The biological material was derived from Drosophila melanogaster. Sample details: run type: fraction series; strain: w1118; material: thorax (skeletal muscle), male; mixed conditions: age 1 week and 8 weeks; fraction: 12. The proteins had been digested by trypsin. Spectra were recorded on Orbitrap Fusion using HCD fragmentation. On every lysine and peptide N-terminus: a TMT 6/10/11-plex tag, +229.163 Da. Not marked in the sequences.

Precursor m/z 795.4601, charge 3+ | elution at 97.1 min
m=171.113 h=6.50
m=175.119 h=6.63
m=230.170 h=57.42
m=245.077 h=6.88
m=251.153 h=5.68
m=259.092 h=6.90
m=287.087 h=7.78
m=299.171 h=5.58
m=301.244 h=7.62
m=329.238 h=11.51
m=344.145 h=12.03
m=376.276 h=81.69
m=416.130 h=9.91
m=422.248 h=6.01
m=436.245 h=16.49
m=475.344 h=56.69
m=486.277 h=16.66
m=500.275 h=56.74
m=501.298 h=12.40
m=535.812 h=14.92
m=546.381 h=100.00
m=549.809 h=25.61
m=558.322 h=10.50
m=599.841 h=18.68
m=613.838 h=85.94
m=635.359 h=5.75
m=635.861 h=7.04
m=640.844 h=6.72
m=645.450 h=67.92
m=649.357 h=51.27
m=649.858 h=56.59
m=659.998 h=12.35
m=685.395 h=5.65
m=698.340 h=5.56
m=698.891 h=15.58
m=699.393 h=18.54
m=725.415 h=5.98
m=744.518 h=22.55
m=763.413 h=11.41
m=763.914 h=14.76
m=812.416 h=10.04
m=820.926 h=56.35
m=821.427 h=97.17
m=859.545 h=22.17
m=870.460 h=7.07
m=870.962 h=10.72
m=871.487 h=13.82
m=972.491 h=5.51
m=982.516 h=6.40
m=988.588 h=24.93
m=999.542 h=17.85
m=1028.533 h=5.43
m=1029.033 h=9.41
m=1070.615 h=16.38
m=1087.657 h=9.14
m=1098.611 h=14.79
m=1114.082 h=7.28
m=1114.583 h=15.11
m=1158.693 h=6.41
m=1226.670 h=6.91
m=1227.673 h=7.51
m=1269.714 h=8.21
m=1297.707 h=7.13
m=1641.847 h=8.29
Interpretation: RDIQEQVQAVEDVVAVK
Est. probability: 99%
Modified residues: only the fixed ones; Molecular formula: C98[13C]8H180N26[15N]2O33; Error: +4.5 ppm; Matched intensity: 85%; Bond coverage: 13 of 16; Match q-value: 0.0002; Observed mass: 2383.358 Da
Peaks accounted for:
171.11 internal-AV
230.17 intact tag
245.08 internal-ED
251.15 b2(2+)
299.17 internal-VQA
344.15 internal-VED
376.28 y1
436.25 b5(2+)
475.34 y2
500.28 b6(2+)
501.30 b2
546.38 y3
549.81 b7(2+)
613.84 b8(2+)
640.84 b9-17(2+)
645.45 y4
649.36 b9(2+)
649.86 b9(2+)+i
698.89 b10(2+)
699.39 b10(2+)+i
725.42 b4-17
744.52 y5
763.41 b11(2+)
763.91 b11(2+)+i
812.42 b12-17(2+)
820.93 b12(2+)
821.43 b12(2+)+i
859.55 y6
870.46 b13(2+)
870.96 b13(2+)+i
871.49 b5
982.52 b6-17
988.59 y7
999.54 b6
1070.62 a7
1087.66 y8
1098.61 b7
1158.69 y9
1226.67 b8
1227.67 b8+i
1269.71 a9
1297.71 b9